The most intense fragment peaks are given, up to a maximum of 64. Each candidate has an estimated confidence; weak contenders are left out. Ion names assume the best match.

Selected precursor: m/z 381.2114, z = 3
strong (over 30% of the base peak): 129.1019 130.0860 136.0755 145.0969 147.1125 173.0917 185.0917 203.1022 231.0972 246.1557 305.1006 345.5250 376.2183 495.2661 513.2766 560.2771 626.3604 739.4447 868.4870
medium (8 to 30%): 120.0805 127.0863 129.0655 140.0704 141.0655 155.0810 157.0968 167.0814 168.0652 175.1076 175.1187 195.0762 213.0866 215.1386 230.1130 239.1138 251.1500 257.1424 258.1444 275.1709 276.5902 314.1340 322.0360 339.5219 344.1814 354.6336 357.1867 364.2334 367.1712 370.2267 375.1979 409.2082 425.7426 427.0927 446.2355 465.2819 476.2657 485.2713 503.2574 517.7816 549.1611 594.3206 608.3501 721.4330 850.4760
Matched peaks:
129.1019: y1-H2O
130.0860: y1-NH3
145.0969: a2
147.1125: y1
155.0810: b2-H2O
173.0917: b2
175.1076: int(TT-CO)
185.0917: int(TT-H2O)
203.1022: int(TT)
213.0866: int(TE-H2O)
230.1130: int(TQ)
231.0972: int(TE)
239.1138: int(HT)
251.1500: int(LH)
257.1424: y4 2+
258.1444: y2-NH3
275.1709: y2
344.1814: int(TEI)
364.2334: int(ILH)
367.1712: int(HTQ)
370.2267: y6 2+
376.2183: y3
425.7426: y7-H2O 2+
465.2819: int(ILHT)
476.2657: y8-H2O 2+
485.2713: y8 2+
495.2661: y4-H2O
513.2766: y4
608.3501: y5-H2O
626.3604: y5
721.4330: y6-H2O
739.4447: y6
850.4760: y7-H2O
868.4870: y7
First choice: ATTEILHTQK
Posterior probability: 99%
Competing matches: n/a
Modifications: none; Elemental formula: C49H84N14O17; Monoisotopic mass: 1140.6139 Da; Explained intensity: 67%; Bond coverage: 8 of 9; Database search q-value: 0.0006; Observed mass: 1140.612 Da; Cleavage: one end was not made by the enzyme

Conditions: Sample source (organism): Marchantia polymorpha. The sample was digested using trypsin. Data were collected with HCD fragmentation on Orbitrap Exploris 480.